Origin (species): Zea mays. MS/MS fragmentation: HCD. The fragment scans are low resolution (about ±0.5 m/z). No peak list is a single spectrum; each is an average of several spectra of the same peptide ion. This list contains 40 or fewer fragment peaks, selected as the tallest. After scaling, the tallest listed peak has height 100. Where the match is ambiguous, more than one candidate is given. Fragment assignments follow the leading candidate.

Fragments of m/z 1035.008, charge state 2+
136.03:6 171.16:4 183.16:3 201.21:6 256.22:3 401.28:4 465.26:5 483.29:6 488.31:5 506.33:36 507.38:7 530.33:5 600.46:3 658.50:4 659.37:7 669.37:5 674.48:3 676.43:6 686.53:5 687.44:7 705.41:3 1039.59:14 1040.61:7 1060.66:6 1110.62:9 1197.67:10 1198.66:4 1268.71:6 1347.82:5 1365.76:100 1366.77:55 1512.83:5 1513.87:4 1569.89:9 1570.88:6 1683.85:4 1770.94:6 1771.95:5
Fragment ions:
136.03 immonium Y
183.16 b3-NH3
483.29 b6-NH3
488.31 y4-H2O
506.33 y4
507.38 y4 13C
674.48 y13-H2O²⁺
676.43 a8
686.53 b8-H2O
687.44 b8-NH3
1039.59 y9
1040.61 y9 13C
1110.62 y10
1197.67 y11
1198.66 y11 13C
1268.71 y12
1347.82 y13-H2O
1365.76 y13
1366.77 y13 13C
1512.83 y14
1513.87 y14 13C
1569.89 y15
1570.88 y15 13C
1683.85 y16
1770.94 y17
1771.95 y17 13C
Interpretation: AAGVSNGFPASAGYEALPSFR
Confidence in the match: 99%
Mods: none; Calculated monoisotopic mass: 2068.0014 Da